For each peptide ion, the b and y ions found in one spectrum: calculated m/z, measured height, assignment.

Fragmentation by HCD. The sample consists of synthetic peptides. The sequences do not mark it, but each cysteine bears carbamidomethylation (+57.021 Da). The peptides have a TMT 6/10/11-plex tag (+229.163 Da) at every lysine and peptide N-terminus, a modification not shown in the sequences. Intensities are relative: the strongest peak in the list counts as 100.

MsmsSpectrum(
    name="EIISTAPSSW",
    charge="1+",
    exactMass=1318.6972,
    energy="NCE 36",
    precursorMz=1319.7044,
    peaks=[
    (205.097,5,"y(1)"),
    (292.129,7,"y(2)"),
    (359.213,91,"b(1)"),
    (379.161,2,"y(3)"),
    (472.297,100,"b(2)"),
    (476.214,9,"y(4)"),
    (547.251,2,"y(5)"),
    (585.381,63,"b(3)"),
    (672.413,62,"b(4)"),
    (773.461,37,"b(5)"),
    (844.498,17,"b(6)"),
    (1028.583,1,"b(8)")
]
)

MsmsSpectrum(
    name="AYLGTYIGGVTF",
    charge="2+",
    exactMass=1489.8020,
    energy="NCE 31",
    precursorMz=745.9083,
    peaks=[
    (166.086,16,"y(1)"),
    (267.134,43,"y(2)"),
    (301.207,4,"b(1)"),
    (464.271,10,"b(2)"),
    (577.355,12,"b(3)"),
    (634.376,9,"b(4)"),
    (735.424,51,"b(5)"),
    (898.487,100,"b(6)"),
    (1011.571,43,"b(7)"),
    (1068.593,27,"b(8)"),
    (1125.614,96,"b(9)"),
    (1224.683,28,"b(10)")
]
)

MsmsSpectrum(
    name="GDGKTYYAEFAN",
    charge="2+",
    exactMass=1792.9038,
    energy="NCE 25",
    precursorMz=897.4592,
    peaks=[
    (287.192,1,"b(1)"),
    (351.166,3,"y(3)"),
    (402.219,39,"b(2)"),
    (480.209,1,"y(4)"),
    (540.808,10,"b(6)(2+)"),
    (551.246,1,"y(5)"),
    (622.340,22,"b(7)(2+)"),
    (657.858,24,"b(8)(2+)"),
    (714.309,2,"y(6)"),
    (722.380,74,"b(9)(2+)"),
    (795.914,85,"b(10)(2+)"),
    (816.498,2,"b(4)"),
    (831.432,100,"b(11)(2+)"),
    (917.546,2,"b(5)"),
    (1080.609,2,"b(6)"),
    (1243.672,2,"b(7)"),
    (1314.709,2,"b(8)"),
    (1392.700,6,"y(10)"),
    (1443.752,2,"b(9)")
]
)

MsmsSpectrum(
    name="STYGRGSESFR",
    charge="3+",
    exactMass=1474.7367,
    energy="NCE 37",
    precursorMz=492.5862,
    peaks=[
    (175.119,85,"y(1)"),
    (313.151,1,"y(5)(2+)"),
    (317.202,19,"b(1)"),
    (322.187,11,"y(2)"),
    (397.722,25,"b(5)(2+)"),
    (409.219,63,"y(3)"),
    (418.250,83,"b(2)"),
    (419.712,4,"y(7)(2+)"),
    (426.232,4,"b(6)(2+)"),
    (448.223,8,"y(8)(2+)"),
    (469.748,10,"b(7)(2+)"),
    (529.754,14,"y(9)(2+)"),
    (534.270,82,"b(8)(2+)"),
    (538.262,28,"y(4)"),
    (577.786,86,"b(9)(2+)"),
    (580.278,21,"y(10)(2+)"),
    (581.313,38,"b(3)"),
    (625.294,30,"y(5)"),
    (638.335,41,"b(4)"),
    (651.320,40,"b(10)(2+)"),
    (682.315,100,"y(6)"),
    (1067.532,2,"b(8)"),
    (1154.564,2,"b(9)")
]
)

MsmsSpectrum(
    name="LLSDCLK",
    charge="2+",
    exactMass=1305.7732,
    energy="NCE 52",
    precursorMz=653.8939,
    peaks=[
    (343.254,100,"b(1)"),
    (376.276,40,"y(1)"),
    (456.338,22,"b(2)"),
    (489.360,11,"y(2)"),
    (543.370,8,"b(3)"),
    (649.390,22,"y(3)"),
    (658.397,16,"b(4)"),
    (764.417,3,"y(4)"),
    (851.449,2,"y(5)")
]
)

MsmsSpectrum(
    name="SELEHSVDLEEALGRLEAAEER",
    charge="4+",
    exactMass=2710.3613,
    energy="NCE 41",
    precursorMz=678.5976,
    peaks=[
    (175.119,38,"y(1)"),
    (288.143,2,"y(5)(2+)"),
    (304.162,48,"y(2)"),
    (317.202,6,"b(1)"),
    (413.219,47,"b(5)(2+)"),
    (433.204,3,"y(3)"),
    (446.245,45,"b(2)"),
    (456.735,22,"b(6)(2+)"),
    (504.241,4,"y(4)"),
    (506.269,2,"b(7)(2+)"),
    (515.767,2,"y(9)(2+)"),
    (559.329,36,"b(3)"),
    (563.783,22,"b(8)(2+)"),
    (572.309,2,"y(10)(2+)"),
    (575.278,13,"y(5)"),
    (607.828,14,"y(11)(2+)"),
    (620.325,3,"b(9)(2+)"),
    (672.349,12,"y(12)(2+)"),
    (684.846,3,"b(10)(2+)"),
    (688.371,100,"b(4)"),
    (704.321,7,"y(6)"),
    (736.871,9,"y(13)(2+)"),
    (749.367,2,"b(11)(2+)"),
    (793.413,18,"y(14)(2+)"),
    (817.405,8,"y(7)"),
    (825.430,3,"b(5)"),
    (850.926,13,"y(15)(2+)"),
    (900.460,7,"y(16)(2+)"),
    (943.976,6,"y(17)(2+)"),
    (1012.506,4,"y(18)(2+)")
]
)

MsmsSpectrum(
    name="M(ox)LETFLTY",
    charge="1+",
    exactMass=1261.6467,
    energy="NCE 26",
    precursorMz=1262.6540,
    peaks=[
    (377.206,13,"b(1)"),
    (490.290,13,"b(2)"),
    (619.332,32,"b(3)"),
    (720.380,36,"b(4)"),
    (867.448,68,"b(5)"),
    (980.532,100,"b(6)"),
    (1081.580,75,"b(7)")
]
)